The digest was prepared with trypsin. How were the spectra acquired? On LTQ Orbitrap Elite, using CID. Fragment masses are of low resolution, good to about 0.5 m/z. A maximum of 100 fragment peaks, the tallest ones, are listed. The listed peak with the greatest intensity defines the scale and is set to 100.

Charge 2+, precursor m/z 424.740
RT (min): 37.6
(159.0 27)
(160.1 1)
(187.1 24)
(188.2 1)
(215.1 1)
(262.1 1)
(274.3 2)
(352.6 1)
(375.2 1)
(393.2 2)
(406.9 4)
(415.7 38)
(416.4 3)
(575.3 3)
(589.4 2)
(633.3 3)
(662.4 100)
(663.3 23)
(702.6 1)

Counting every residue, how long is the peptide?
Residues: 8.

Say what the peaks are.
375.2 is y(3) | 575.3 is y(5) | 662.4 is y(6) | 187.1 is b(2) | 159.0 is a(2) | 415.7 is precursor-H2O^2 | 663.3 is y(6) M+1

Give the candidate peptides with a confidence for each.
SVSSLVEK (prob. 98%)

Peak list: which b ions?
b2.

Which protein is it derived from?
AbrB family transcriptional regulator (Stage V sporulation protein T) (HNR31_003528, A0A7V9Z9T9), residues 97 to 104.